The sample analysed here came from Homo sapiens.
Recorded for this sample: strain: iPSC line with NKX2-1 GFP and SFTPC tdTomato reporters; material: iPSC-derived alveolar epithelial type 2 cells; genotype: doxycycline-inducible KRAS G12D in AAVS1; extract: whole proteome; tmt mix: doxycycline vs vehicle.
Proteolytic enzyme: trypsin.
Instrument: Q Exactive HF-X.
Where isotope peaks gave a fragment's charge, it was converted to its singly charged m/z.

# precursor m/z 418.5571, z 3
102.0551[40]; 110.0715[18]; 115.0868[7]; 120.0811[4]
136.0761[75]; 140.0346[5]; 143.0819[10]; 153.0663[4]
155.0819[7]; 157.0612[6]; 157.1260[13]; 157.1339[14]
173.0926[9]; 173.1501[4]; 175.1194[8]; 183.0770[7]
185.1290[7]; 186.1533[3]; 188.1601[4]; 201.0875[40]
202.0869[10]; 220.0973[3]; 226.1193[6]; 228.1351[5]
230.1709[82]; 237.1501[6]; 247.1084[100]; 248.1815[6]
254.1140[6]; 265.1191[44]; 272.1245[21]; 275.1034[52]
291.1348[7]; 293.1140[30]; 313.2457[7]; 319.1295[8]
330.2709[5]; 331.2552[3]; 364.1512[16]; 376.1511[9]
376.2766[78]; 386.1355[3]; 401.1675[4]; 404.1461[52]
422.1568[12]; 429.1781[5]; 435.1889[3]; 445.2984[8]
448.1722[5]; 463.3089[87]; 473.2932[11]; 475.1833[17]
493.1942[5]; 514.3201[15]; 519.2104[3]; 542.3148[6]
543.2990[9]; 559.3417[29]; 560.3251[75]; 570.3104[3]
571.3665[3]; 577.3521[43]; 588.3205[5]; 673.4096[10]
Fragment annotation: 376.2766 = y1 +K[TMT6plex] | 463.3089 = y2 +S | 577.3521 = y3 +N | 293.1140 = b2 +EY | 422.1568 = b3 +E | 493.1942 = b4 +A | 445.2984 = y2-H2O | 559.3417 = y3-H2O | 560.3251 = y3-NH3 | 673.4096 = y4-NH3 | 275.1034 = b2-H2O | 404.1461 = b3-H2O | 475.1833 = b4-H2O | 102.0551 = a1 | 265.1191 = a2 | 115.0868 = internal-AA-CO | 143.0819 = internal-AA | 157.1339 = internal-AL-CO | 173.0926 = internal-EA-CO | 183.0770 = internal-EA-H2O | 185.1290 = internal-AL | 201.0875 = internal-EA | 228.1351 = internal-LN | 254.1140 = internal-EAA-H2O | 272.1245 = internal-EAA | 364.1512 = internal-YEA | 435.1889 = internal-YEAA | 136.0761 = Imm-Y | 230.1709 = cleaved tag
Peptide: EYEAALNSK[TMT6plex] - confident
Modifications: a TMT 6/10/11-plex tag on K9
Formula: C52[13C]4H89N12[15N]O19
Share of listed intensity explained: 74%
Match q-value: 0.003